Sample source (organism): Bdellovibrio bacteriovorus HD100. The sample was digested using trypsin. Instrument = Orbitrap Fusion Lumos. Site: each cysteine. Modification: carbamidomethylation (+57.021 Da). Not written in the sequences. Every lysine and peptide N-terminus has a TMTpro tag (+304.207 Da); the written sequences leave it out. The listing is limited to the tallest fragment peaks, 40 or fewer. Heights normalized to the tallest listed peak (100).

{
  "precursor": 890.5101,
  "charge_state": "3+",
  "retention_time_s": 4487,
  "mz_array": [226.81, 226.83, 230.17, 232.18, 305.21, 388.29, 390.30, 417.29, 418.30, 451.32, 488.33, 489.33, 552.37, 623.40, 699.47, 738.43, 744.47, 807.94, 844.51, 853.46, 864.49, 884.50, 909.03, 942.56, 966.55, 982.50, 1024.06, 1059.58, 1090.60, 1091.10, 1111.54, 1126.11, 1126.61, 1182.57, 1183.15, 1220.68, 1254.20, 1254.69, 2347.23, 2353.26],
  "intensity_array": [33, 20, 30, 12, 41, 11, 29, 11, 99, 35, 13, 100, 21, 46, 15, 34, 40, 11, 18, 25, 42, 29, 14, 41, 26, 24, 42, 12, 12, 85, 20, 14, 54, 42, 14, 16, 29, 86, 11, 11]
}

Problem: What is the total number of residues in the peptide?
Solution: 16 residues in total.

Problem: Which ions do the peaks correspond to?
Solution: y(1) +K (451.32), y(2) +T (552.37), y(3) +A (623.40), y(4) +D (738.43), y(5) +D (853.46), y(6) +E (982.50), y(7) +E (1111.54), y(8) +A (1182.57), y(9) 2+ +K (807.94), y(10) 2+ +L (864.49), y(14) 2+ (1091.10), y(15) 2+ +A (1126.61), b(1) +I (418.30), b(2) +A (489.33), b(4) +PL (699.47), b(6) +QD (942.56), b(8) 2+ +LK (744.47), b(10) 2+ +AE (844.51), b(11) 2+ +E (909.03), b(12) 2+ +D (966.55), b(13) 2+ +D (1024.06), b(14) 2+ +A (1059.58), a(1) (390.30), parent-H2O 3+ (884.50), cleaved tag (305.21)

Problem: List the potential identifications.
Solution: IAPLQDLKAEEDDATK
Assignment confidence: confident, 99%
Other possibilities: none close

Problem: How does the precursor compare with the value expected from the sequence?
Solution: From the calculated m/z, 890.5108, an error of -0.8 ppm follows.

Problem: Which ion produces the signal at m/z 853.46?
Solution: m/z 853.46, ion y(5), the last 5 residues (DDATK), charge 1+.